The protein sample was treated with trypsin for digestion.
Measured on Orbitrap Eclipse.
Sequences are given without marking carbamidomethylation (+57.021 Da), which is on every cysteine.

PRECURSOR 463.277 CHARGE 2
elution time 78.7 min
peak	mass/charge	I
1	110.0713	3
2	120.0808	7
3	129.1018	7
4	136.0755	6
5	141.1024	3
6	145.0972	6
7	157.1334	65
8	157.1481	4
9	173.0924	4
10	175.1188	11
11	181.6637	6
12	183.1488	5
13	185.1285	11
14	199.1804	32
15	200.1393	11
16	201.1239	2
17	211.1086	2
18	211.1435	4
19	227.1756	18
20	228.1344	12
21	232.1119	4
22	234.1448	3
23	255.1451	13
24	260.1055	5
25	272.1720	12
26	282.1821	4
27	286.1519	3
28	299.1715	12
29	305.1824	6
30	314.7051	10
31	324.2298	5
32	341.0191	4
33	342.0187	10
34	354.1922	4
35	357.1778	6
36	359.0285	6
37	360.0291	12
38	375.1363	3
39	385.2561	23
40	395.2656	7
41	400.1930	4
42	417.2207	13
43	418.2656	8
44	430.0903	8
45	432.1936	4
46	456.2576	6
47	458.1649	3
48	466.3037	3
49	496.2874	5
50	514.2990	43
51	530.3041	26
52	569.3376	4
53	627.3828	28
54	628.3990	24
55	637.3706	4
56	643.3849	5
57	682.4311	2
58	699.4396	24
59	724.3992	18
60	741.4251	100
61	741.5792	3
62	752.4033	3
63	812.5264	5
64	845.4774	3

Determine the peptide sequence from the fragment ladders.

With m/z 463.277 and charge 2+, the precursor has a neutral mass of 924.539 Da.

The y series is read from the C-terminus and starts from water plus a proton (19.018):
y1 175.1188: +156.1010 = R
y2 272.1720: +97.0532 = P
y3 385.2561: +113.0841 = L/I
y4 514.2990: +129.0429 = E
y5 627.3828: +113.0838 = L/I
y6 741.4251: +114.0423 = N
Last y ion to MH+: 184.12 = a gap that fits A + L/I (order open)

b-ion ladder, read starting at the N-terminus, from a single proton (1.007):
b2 185.1285: +184.1212 = a gap that fits A + L/I (order open)
b3 299.1715: +114.0430 = N

Reading, N- to C-terminus: (184.1212 Da)NLELPR (unresolved stretches are given as masses). Leu and Ile weigh the same, so both are written L.

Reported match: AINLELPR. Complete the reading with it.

Gap 184.1212 -> AI (184.121)
The peptide's calculated mass is 924.539 Da.

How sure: secure, 99%
Peaks accounted for: 741.4251 (y6), 157.1334 (a2), 514.2990 (y4), 627.3828 (y5), 385.2561 (y3), 724.3992 (y6-NH3), 255.1451 (y2-NH3), 272.1720 (y2), 299.1715 (b3), 228.1344 (internal IN), 200.1393 (internal IN-CO), 175.1188 (y1), 185.1285 (b2), 357.1778 (internal NLE), 496.2874 (y4-H2O), 183.1488 (internal LP-CO), 211.1435 (internal LP)
Probably mixed in: LLAPILASK (2+, m/z 463.31): 227.1756 (b2), 234.1448 (y2), 305.1824 (y3), 395.2656 (b4), 418.2656 (y4), 628.3990 (y6), 699.4396 (y7), 812.5264 (y8)